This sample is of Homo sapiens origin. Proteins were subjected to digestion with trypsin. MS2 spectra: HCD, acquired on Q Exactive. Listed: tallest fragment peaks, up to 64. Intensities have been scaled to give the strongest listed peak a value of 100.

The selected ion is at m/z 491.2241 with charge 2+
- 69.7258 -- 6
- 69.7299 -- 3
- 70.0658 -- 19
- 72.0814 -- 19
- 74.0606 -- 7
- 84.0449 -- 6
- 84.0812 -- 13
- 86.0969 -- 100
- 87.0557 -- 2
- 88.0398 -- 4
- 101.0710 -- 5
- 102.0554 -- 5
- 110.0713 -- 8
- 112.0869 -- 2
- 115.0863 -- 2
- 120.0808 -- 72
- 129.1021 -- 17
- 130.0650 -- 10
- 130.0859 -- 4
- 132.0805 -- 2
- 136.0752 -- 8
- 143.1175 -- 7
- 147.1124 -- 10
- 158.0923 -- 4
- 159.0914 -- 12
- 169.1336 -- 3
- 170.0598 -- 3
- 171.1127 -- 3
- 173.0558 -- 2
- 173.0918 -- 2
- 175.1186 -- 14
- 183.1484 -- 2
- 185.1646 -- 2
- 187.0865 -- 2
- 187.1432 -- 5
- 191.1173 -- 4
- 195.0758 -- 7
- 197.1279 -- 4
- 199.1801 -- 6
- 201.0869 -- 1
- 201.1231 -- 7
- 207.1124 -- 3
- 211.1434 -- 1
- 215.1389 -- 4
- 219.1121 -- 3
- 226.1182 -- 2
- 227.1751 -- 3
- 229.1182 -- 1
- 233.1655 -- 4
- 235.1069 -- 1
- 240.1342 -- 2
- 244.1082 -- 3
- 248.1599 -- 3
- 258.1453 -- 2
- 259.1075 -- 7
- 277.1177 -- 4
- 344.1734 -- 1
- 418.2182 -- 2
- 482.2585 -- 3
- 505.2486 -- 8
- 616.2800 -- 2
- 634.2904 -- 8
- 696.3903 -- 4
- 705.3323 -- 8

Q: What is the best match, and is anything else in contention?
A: [+42.0106]-SFAESGWR - confident, 99%

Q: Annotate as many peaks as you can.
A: 120.08 = imm(F); 175.12 = y1; 159.09 = imm(W); 505.25 = y4; 634.29 = y5; 705.33 = y6; 259.11 = b2-H2O; 84.04 = imm(E-H2O); 102.06 = a1; 158.09 = y1-NH3; 277.12 = b2; 616.28 = y5-H2O; 112.09 = imm(R-NH3); 418.22 = y3; 344.17 = y2-NH3

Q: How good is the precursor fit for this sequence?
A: theoretical_mz=491.2249; error=-1.6 ppm.